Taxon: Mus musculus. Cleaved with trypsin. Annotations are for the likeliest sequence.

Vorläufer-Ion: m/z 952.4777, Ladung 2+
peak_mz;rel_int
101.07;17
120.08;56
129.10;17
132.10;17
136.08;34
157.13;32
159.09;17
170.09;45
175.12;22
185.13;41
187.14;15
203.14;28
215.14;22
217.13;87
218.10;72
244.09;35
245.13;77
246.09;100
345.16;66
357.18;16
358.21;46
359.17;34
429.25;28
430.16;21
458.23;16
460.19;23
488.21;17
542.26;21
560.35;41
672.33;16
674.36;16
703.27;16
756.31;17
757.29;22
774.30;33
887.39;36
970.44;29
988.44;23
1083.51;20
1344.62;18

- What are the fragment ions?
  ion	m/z
b2	246.09
internal-PF-CO	217.13
internal-PF	245.13
a2	218.10
b3	345.16
imm. F	120.08
internal-PFL	358.21
y2-H2O	185.13
y5	560.35
b9	887.39
internal-EN	244.09
internal-NPF	359.17
b8	774.30
b10-H2O	970.44
y2	203.14
internal-PFLA	429.25
b10	988.44
b4	460.19
b8-NH3	757.29
internal-IT	215.14
b11-H2O	1083.51
b13	1344.62
y1	132.10
internal-ENPF	488.21
b8-H2O	756.31
internal-TIEN	458.23
b7	703.27
internal-IEN	357.18
internal-IT-CO	187.14

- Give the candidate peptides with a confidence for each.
  NMVDAGDAITIENPFLAI, probability 99%